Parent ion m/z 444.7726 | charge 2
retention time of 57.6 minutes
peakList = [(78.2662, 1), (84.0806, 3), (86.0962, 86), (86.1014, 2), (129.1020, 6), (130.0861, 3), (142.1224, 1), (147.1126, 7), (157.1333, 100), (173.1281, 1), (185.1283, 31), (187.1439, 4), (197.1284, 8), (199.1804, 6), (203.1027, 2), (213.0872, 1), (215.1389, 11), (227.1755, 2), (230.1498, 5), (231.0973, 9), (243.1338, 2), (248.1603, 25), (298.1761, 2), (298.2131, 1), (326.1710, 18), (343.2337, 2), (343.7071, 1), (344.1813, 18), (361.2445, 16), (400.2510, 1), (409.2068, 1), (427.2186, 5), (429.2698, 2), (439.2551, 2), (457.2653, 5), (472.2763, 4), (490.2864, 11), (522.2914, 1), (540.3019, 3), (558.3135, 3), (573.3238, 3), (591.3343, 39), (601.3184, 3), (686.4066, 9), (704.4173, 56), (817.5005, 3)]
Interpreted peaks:
147.1126	y(1)
248.1603	y(2)
361.2445	y(3)
490.2864	y(4)
591.3343	y(5)
704.4173	y(6)
817.5005	y(7)
185.1283	b(2)
298.2131	b(3)
129.1020	y(1)-H2O
130.0861	y(1)-NH3
230.1498	y(2)-H2O
343.2337	y(3)-H2O
472.2763	y(4)-H2O
573.3238	y(5)-H2O
686.4066	y(6)-H2O
343.7071	y(6)-H2O(2+)
400.2510	y(7)-H2O(2+)
157.1333	a(2)
187.1439	internal LT-CO
197.1284	internal LT-H2O
199.1804	internal LL-CO
203.1027	internal TE-CO
213.0872	internal TE-H2O
215.1389	internal LT
227.1755	internal LL
231.0973	internal TE
243.1338	internal EL
326.1710	internal LTE-H2O
344.1813	internal LTE
457.2653	internal LLTE
84.0806	immonium K-NH3
86.0962	immonium L/I
Call: ALLTELTK
ID confidence: firm
Mods: none
Formula: C40H73N9O13
Theoretical neutral mass: 887.5328 Da
Precursor error: -2.4 ppm
Bonds covered: 7 of 7
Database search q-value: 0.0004
Protein: Cysteine-rich repeat secretory protein 38 (CRRSP38, Q9LRJ9)
Residues: 166-173
Species: Arabidopsis thaliana
Measured neutral mass: 887.531 Da
Residues whose order the peaks leave open: none

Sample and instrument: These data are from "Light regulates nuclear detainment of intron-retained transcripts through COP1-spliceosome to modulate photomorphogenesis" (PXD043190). The biological source of the sample is Arabidopsis thaliana. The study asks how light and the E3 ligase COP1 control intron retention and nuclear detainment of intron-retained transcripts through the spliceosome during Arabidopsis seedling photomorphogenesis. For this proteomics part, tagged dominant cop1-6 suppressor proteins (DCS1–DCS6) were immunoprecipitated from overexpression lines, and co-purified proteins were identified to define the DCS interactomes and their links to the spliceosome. Experimental condition: genotype: DCS2 overexpression (YFP tag); treatment: immunoprecipitation bait DCS2 (YFP tag). Protease for the digest: trypsin. Spectra were acquired by HCD fragmentation; the instrument was Orbitrap Fusion.